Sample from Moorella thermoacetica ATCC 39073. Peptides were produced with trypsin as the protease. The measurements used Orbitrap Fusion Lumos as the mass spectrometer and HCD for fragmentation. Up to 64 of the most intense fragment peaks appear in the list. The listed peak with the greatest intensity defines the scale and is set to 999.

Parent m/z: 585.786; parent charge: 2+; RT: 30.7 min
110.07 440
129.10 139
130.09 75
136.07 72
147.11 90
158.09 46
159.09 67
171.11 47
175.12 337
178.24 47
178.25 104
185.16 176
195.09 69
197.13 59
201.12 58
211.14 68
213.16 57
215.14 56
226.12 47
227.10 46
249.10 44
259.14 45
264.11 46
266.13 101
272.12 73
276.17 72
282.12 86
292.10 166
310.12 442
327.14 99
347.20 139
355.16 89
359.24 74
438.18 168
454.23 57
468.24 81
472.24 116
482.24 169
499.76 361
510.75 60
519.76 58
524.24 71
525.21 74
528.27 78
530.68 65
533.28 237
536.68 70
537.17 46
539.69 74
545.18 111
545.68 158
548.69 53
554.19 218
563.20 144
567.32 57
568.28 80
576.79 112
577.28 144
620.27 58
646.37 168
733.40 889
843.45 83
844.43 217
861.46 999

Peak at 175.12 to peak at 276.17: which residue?
A residue mass of 101.05, that of threonine (T), matches the observed gap of 101.05.

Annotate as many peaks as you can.
175.12 -> y1 +R, 276.17 -> y2 +T, 347.20 -> y3 +A, 533.28 -> y4 +W, 646.37 -> y5 +L, 733.40 -> y6 +S, 861.46 -> y7 +Q, 499.76 -> y8++ +H, 528.27 -> y9++ +G, 310.12 -> b3 +DGH, 438.18 -> b4 +Q, 525.21 -> b5 +S, 158.09 -> y1-NH3, 259.14 -> y2-NH3, 843.45 -> y7-H2O, 844.43 -> y7-NH3, 519.76 -> y9-NH3++, 292.10 -> b3-H2O, 620.27 -> b6-H2O, 282.12 -> a3, 577.28 -> precursor-NH3++, 195.09 -> internal GH, 201.12 -> internal SL, 266.13 -> internal HQ, 110.07 -> Imm-H, 159.09 -> Imm-W

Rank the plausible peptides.
DGHQSLWATR
ID confidence: high, 99%

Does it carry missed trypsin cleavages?
Count: 0.

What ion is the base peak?
The peak at m/z 861.46 comes from y7, that is, the last 7 residues (QSLWATR), charge 1+.